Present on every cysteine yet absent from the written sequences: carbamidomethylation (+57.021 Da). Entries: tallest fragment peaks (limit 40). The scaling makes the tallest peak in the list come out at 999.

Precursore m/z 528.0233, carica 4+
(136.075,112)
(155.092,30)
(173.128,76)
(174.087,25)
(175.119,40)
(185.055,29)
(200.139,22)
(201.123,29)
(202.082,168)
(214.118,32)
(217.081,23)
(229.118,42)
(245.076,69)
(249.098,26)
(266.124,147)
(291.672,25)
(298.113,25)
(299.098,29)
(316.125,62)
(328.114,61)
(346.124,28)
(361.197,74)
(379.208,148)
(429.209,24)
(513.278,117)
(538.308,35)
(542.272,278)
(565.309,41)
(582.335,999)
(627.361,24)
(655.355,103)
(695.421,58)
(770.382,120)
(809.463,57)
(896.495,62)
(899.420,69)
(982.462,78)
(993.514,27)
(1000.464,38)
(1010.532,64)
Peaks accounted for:
175.119 y1 +R
582.335 y5
291.672 y5(2+)
695.421 y6 +I
809.463 y7 +N
896.495 y8 +S
1010.532 y9 +N
266.124 b2 +HQ
379.208 b3 +L
542.272 b4 +Y
655.355 b5 +I
770.382 b6 +D
899.420 b7 +E
1000.464 b8 +T
565.309 y5-17
993.514 y9-17
249.098 b2-17
361.197 b3-18
982.462 b8-18
627.361 a5
173.128 int(TV-28)
174.087 int(NS-28)
201.123 int(TV)
202.082 int(NS)
214.118 int(VN)
217.081 int(DE-28)
229.118 int(ID)
245.076 int(DE)
298.113 int(NSN-18)
316.125 int(NSN)
328.114 int(DET-18)
346.124 int(DET)
429.209 int(NSNI)
136.075 immonium Y
Interpretation: HQLYIDETVNSNIPT(-h2o)NLR (0.85)
Modifications: dehydration on T15
Formula: C92H145N27O30
Theoretical neutral mass: 2108.0651 Da
Share of listed intensity explained: 93%
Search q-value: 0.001
Protein: Fibrinogen beta chain (FGB, P02675)
Observed mass: 2108.064 Da

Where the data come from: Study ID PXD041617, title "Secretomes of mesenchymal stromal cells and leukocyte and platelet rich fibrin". Species: Homo sapiens. The sample: material: L-PRF conditioned medium; extract: conditioned medium, 3 kDa ultrafiltration. The proteins were cleaved with trypsin. Instrument: LTQ Orbitrap Elite (fragmentation by HCD).